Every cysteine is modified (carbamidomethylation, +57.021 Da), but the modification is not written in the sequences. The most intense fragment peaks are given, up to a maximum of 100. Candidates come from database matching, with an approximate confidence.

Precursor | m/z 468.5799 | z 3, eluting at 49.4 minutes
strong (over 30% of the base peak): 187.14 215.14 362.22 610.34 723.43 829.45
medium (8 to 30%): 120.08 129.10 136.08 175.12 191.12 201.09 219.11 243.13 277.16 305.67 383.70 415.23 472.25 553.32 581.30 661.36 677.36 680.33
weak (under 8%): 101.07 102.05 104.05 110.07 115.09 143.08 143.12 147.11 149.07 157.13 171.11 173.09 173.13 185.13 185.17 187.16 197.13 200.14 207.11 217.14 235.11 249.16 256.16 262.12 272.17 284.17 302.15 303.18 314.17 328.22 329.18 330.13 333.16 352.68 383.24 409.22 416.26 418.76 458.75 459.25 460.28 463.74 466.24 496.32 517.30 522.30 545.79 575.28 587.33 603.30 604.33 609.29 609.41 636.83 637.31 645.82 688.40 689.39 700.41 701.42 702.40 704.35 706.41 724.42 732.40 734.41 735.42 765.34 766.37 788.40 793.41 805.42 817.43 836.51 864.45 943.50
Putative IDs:
#1 LEAFNPAGSVKDR (99%)
Intensity explained: 29% | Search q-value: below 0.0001 | Neutral mass: 1402.718 Da
Assignments: y1+ (175.12), y5+ (604.33), y6+ (661.36), y7+ (732.40), y8+ (829.45), y8++ (415.23), y9+ (943.50), y9++ (472.25), y10++ (545.79), y11++ (581.30), y12++ (645.82), b2+ (243.13), b3+ (314.17), b5+ (575.28), y9-NH3++ (463.74), y12-NH3++ (637.31), a2+ (215.14), int(AFN) (333.16), imm. E (102.05), imm. F (120.08)
Probably co-isolated: LKTPENGTIVITHYQR [z=4] - y2+ (303.18), y3+ (466.24), y4+ (603.30), y5+ (704.35), y6+ (817.43)

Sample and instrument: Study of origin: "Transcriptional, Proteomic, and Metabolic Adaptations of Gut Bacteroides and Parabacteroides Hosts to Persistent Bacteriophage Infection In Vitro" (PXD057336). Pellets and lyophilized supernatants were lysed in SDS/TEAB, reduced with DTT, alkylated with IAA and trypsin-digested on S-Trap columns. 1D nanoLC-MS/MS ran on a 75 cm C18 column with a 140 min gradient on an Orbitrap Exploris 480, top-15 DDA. Protease used: trypsin. Acquisition: HCD on Orbitrap Exploris 480.